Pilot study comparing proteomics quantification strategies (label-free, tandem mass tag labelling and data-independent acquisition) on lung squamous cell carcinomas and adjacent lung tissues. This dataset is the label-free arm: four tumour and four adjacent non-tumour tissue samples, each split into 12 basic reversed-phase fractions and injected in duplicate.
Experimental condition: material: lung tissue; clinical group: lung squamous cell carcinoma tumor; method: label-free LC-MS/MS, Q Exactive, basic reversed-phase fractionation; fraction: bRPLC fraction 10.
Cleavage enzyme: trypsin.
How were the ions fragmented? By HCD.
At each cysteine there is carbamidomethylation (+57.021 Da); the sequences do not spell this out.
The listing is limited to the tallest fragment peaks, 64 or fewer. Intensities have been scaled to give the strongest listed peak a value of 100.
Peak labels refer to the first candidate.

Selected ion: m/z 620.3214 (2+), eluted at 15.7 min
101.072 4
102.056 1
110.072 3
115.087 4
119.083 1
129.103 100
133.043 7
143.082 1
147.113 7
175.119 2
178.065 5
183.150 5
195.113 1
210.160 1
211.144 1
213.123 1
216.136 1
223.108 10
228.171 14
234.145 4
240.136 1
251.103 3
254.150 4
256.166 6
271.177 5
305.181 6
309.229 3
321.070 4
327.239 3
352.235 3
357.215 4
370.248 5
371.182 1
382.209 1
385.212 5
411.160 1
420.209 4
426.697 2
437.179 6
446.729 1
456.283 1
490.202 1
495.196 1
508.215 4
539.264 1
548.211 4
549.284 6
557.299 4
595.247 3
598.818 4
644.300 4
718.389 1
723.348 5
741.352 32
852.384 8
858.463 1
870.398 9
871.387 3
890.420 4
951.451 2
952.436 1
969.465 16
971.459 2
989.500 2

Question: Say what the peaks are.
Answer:
m/z 102.056: imm E
m/z 110.072: imm H
m/z 115.087: a1
m/z 129.103: y1-H2O
m/z 143.082: b1
m/z 147.113: y1
m/z 216.136: y2-H2O
m/z 234.145: y2
m/z 254.150: b2-NH3
m/z 271.177: b2
m/z 305.181: y3
m/z 352.235: b3-H2O
m/z 357.215: internal KVE
m/z 370.248: b3
m/z 371.182: y7^2
m/z 411.160: internal SHDA
m/z 420.209: y4
m/z 426.697: y8-H2O^2
m/z 437.179: internal PSHD
m/z 508.215: internal PSHDA
m/z 549.284: y10^2
m/z 595.247: internal PSHDAS
m/z 644.300: y6
m/z 723.348: y7-H2O
m/z 741.352: y7
m/z 852.384: y8-H2O
m/z 870.398: y8
m/z 951.451: y9-H2O
m/z 952.436: y9-NH3
m/z 969.465: y9

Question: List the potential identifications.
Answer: (carb)-VKVEPSHDASK (99%)